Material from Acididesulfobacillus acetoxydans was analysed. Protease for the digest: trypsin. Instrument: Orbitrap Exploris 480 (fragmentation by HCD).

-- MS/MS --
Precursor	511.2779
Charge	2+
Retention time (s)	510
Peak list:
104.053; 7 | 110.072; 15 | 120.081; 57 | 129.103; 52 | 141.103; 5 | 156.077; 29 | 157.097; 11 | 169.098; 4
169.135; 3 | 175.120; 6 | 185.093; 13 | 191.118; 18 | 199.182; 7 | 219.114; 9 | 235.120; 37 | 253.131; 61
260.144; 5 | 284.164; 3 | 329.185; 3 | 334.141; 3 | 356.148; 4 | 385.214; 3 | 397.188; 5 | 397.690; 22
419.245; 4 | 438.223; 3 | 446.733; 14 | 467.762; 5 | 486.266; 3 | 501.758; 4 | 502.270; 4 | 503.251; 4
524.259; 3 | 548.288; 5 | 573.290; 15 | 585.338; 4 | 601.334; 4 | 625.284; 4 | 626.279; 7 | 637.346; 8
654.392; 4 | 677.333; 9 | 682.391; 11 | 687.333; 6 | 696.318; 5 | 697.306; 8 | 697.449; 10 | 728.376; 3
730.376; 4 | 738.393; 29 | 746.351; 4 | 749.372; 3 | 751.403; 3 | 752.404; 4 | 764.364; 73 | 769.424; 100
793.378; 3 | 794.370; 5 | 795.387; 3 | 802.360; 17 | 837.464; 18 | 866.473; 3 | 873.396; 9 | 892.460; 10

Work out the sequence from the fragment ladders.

The precursor has m/z 511.2779 and charge 2+, which gives a neutral mass of 1020.541 Da.

y ladder, read from the C-terminal end, beginning with water plus a proton (19.018):
y1 156.077: +137.059 = H
y2 253.131: +97.054 = P
y4 524.259: +271.128 = a gap (could be D + R, in either order)
y5 637.346: +113.087 = L/I
y6 738.393: +101.047 = T
y7 837.464: +99.071 = V
Between the last y ion and the whole peptide (MH+): 184.08 = a gap (could be P + S, in either order)

b series (read from the N-terminus; start 1.007, a proton):
b2 185.093: +184.086 = a gap (could be P + S, in either order)
b3 284.164: +99.071 = V
b4 385.214: +101.050 = T
b6 654.392: +269.178 = a gap (could be L/I + R, in either order)
b7 769.424: +115.032 = D
b8 866.473: +97.049 = P
Beyond the last b ion, up to the whole peptide (MH+, less water): 137.06 = H

Between the cleavages of b 654.392 and y 524.259, by the precursor mass: 156.10 = R

Result: <184.086>VTLRDPH, incomplete where a mass is shown. L = Leu or Ile.

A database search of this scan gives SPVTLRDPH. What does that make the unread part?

Gap 184.086 -> SP (184.085)
Total: 1020.535 Da calculated, 1020.541 Da from the precursor.

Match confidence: secure
Marked peaks: [(110.07, "Imm-H"), (156.08, "y1"), (157.10, "a2"), (185.09, "b2"), (235.12, "y2-H2O"), (253.13, "y2"), (284.16, "b3"), (385.21, "b4"), (467.76, "y8^2"), (486.27, "internal TLRD"), (502.27, "precursor-H2O^2"), (524.26, "y4"), (637.35, "y5"), (654.39, "b6"), (682.39, "internal PVTLRD"), (738.39, "y6"), (751.40, "b7-H2O"), (752.40, "b7-NH3"), (769.42, "b7"), (837.46, "y7"), (866.47, "b8")]